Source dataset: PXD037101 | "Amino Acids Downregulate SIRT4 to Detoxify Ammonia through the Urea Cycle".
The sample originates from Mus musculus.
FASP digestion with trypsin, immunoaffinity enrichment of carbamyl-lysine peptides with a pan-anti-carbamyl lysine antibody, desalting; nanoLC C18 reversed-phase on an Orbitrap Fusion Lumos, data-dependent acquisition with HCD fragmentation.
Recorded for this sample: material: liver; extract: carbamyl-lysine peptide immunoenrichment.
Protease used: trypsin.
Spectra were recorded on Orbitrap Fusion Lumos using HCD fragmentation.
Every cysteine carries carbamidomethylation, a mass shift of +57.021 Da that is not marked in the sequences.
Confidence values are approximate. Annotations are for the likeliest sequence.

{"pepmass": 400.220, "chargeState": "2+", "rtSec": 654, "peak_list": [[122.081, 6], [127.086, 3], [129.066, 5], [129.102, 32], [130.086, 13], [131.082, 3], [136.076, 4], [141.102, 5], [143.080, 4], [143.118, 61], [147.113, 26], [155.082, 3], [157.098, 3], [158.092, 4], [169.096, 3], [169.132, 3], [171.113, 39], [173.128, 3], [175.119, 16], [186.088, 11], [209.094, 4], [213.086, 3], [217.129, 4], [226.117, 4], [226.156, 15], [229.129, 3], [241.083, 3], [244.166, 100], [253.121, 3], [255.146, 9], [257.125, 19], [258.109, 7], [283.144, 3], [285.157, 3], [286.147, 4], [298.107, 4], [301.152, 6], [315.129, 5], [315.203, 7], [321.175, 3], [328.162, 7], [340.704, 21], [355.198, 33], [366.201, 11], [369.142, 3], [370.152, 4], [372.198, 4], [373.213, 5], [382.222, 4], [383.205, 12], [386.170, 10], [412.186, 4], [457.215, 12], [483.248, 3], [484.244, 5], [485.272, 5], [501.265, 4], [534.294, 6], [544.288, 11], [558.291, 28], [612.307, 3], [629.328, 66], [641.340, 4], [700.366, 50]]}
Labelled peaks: {"147.11": "y1 +K", "244.17": "y2 +P", "373.21": "y3 +E", "501.27": "y4 +Q", "558.29": "y5 +G", "629.33": "y6 +A", "700.37": "y7 +A", "171.11": "b2 +VA", "129.10": "y1-H2O", "130.09": "y1-NH3", "226.16": "y2-H2O", "355.20": "y3-H2O", "484.24": "y4-NH3", "612.31": "y6-NH3", "143.12": "a2", "129.07": "internal AG", "143.08": "internal AA", "158.09": "internal GQ-CO", "186.09": "internal GQ", "257.13": "internal AGQ", "258.11": "internal QE", "315.13": "internal GQE", "328.16": "internal AAGQ", "386.17": "internal AGQE", "412.19": "internal GQEP"}
Proposed peptide: VAAGQEPK [0.99]
Modifications: none
Formula: C34H58N10O12
Calculated monoisotopic mass: 798.4236 Da
Share of listed intensity explained: 72%
Bonds covered: 7 of 7
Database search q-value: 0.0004
From protein: Adenosine 5'-monophosphoramidase HINT3 (Hint3, Q9CPS6)
Residues: 36-43
Protein's organism: Mus musculus
Order not fixed by the main ion series: none